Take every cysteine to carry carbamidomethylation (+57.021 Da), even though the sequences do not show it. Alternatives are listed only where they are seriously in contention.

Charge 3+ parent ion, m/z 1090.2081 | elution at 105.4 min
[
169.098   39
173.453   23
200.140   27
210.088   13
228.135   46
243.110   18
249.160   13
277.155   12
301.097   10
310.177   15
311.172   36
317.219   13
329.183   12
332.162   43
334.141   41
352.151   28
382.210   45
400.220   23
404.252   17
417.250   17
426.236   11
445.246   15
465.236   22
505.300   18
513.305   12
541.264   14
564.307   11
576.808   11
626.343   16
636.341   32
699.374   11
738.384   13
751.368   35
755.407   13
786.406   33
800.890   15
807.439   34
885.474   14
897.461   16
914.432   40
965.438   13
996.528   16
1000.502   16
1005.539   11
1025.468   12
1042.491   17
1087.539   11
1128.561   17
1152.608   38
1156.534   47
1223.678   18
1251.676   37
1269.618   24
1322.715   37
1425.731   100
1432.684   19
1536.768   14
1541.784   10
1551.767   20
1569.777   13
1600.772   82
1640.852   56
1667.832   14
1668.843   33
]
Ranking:
1) STYLVSRPTFVACSVPAYLNQYDMTSGLK	secure
Mass error: +2.5 ppm; Bonds covered: 20 of 28; Taxon: Fusobacterium nucleatum; Observed mass: 3267.602 Da
Fragment ions:
169.098	internal PA
243.110	internal NQ
249.160	internal YL-CO
277.155	internal YL
317.219	y3
332.162	internal PAY
334.141	b3-H2O
352.151	b3
404.252	y4
445.246	internal PTFV
465.236	b4
505.300	y5
564.307	b5
576.808	b10++
626.343	b11++
636.341	y6
751.368	y7
800.890	y14++
807.439	b7
914.432	y8
965.438	y17-NH3++
1000.502	b18++
1005.539	b9
1025.468	y9-NH3
1042.491	y9
1152.608	b10
1156.534	y10
1223.678	a11
1251.676	b11
1269.618	y11
1322.715	b12
1432.684	y12
1541.784	a14
1551.767	b14-H2O
1569.777	b14
1600.772	y14
1640.852	a15
1668.843	b15
Probably mixed in: NLTALNQPSIQDVSFELYK [z=2] - b2 228.135, y2 310.177, b3 329.183, b4 400.220, b5 513.305, y5 699.374, b7 755.407, y6 786.406, y7 885.474, y9 1128.561, y12 1425.731, y14 1667.832

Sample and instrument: Source organism: Fusobacterium nucleatum subsp. nucleatum ATCC 23726. Conditions of this sample: strain: ATCC 23726; material: cells; genome: NZ_CP028109.1. The enzyme used for digestion was trypsin. The instrument was Orbitrap Fusion, and the fragmentation method was HCD.